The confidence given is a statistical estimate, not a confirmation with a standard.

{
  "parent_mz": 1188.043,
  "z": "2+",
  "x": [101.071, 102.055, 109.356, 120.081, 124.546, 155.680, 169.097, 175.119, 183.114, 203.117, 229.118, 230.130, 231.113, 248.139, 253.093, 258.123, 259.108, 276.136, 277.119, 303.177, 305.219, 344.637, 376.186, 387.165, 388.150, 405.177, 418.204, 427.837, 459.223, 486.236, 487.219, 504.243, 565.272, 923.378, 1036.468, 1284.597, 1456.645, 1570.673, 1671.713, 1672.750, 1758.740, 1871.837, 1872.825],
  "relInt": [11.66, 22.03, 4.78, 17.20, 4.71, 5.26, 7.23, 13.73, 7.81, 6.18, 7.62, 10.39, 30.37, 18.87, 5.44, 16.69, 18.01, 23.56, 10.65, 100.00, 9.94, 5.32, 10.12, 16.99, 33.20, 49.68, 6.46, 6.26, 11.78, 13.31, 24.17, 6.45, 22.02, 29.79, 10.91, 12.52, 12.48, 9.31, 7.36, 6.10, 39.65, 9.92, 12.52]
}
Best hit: QFEVLSTNGDTFLGGEDFDQR (firm)
Modifications: none
Elemental formula: C103H151N27O38
Explained intensity: 83%
Backbone bonds with an ion: 14 of 20
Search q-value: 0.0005
Observed mass: 2374.071 Da
Order taken from the database: Q1-F2, G9-D10, T11-F12, G14-D17
Interpreted peaks:
175.119  y1
303.177  y2
418.204  y3
565.272  y4
923.378  y8
1036.468  y9
1284.597  y11
1456.645  y13
1570.673  y14
1671.713  y15
1758.740  y16
1871.837  y17
276.136  b2
405.177  b3
504.243  b4
258.123  b2-H2O
259.108  b2-NH3
387.165  b3-H2O
388.150  b3-NH3
486.236  b4-H2O
487.219  b4-NH3
101.071  a1
248.139  a2
229.118  int EV
277.119  int FE
376.186  int FEV
102.055  E immonium
120.081  F immonium
1872.825  y17 iso1

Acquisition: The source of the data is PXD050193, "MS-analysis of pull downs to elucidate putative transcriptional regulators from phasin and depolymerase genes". The sample was obtained from Cupriavidus necator H16. The sample: strain: Re2058/pCB113 (derived from H16); material: promoter pull-down eluate from crude protein extract; medium: mineral salts medium with canola oil and urea; treatment: promoter DNA pull-down. Protease used: trypsin. Instrument of acquisition: Q Exactive HF. Processing: isotope clusters collapsed and converted to charge 1; other peaks left as measured.